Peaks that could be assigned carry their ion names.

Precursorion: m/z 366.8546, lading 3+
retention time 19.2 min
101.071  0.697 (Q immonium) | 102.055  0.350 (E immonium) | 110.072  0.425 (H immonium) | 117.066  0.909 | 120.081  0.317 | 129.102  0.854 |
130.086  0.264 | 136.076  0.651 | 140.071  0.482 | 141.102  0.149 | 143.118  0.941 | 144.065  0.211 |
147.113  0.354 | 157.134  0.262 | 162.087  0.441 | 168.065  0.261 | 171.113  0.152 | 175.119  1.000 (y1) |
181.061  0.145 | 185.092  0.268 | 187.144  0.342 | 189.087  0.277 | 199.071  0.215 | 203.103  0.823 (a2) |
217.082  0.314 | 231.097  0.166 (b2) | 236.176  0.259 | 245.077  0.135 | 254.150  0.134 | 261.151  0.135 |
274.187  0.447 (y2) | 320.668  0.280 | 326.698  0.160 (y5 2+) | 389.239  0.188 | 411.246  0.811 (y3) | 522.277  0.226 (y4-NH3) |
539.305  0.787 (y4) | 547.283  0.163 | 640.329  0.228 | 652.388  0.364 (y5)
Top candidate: TEDTLQHVR
Assignment confidence: 0.99
Mods: none
Molecular formula: C45H75N15O17
Calculated mass: 1097.5465 Da
Error: -4.1 ppm
Share of listed intensity explained: 40%
Bonds covered: 6 of 8
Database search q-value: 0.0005
Measured neutral mass: 1097.542 Da

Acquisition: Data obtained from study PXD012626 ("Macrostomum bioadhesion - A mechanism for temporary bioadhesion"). The analysed material came from Macrostomum lignano. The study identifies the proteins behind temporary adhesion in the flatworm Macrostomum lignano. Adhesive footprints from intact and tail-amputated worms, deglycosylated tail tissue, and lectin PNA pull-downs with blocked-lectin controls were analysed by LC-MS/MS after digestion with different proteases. The sample: strain: DV1; material: adhesive footprints. Enzyme used for proteolysis: trypsin. How were the spectra acquired? On Q Exactive, using HCD.